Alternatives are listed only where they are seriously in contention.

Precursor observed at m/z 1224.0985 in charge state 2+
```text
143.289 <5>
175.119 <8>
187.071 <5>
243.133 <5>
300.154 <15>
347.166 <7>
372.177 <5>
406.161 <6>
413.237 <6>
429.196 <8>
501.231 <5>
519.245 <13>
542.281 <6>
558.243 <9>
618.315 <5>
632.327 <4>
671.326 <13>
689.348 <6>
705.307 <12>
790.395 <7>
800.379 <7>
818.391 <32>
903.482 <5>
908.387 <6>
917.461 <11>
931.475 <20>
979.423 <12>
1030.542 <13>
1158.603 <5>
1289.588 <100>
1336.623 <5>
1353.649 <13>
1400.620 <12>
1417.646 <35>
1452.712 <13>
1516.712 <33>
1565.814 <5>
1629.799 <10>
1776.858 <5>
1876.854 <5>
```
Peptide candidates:
1. LGEIEEFIVQPNVANM[+15.9949]QTAGDR | 99%
Theoretical neutral mass: 2446.1798 Da; Error: +1.1 ppm; Share of listed intensity explained: 85%; Bond coverage: 13 of 21; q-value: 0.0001; Protein: Clathrin heavy chain (AXG93_2402s1260, A0A176VTJ1); Residues: 1197-1218; Precursor neutral mass: 2446.182 Da; Stretches of unproven order: L1-E3, P11-V13, N15-Q17, T18-A19, G20-D21
Assigned peaks:
y12+	1289.588
y13+	1417.646
y14+	1516.712
b7+	818.391
b8+	931.475
b3+	300.154
y14-CH4SO+	1452.712
y5+	519.245
b6+	671.326
y13-CH4SO+	1353.649
b9+	1030.542
y13-NH3+	1400.620
y9+	979.423
y15+	1629.799
int(GEIE)	429.196
y1+	175.119
b7-H2O+	800.379
y3+	347.166
a7+	790.395
y8+	908.387
int(EEF)	406.161
b5+	542.281
b4+	413.237
int(EI)	243.133
b10+	1158.603
a8+	903.482
int(EIE)	372.177
y16+	1776.858
int(GE)	187.071

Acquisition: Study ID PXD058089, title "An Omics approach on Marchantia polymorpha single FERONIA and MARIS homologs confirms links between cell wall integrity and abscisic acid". Species of origin: Marchantia polymorpha. Sample details: run type: fraction series; material: thallus with rhizoids; pooled conditions: Tak-1, Tak-2, Mpfer-1, Mpmri-1; extract: strong cation exchange fractionation; fraction: SCX fraction 5. Protein cleavage by trypsin. Mass spectrometer: Q Exactive Plus. Fragmentation method: HCD.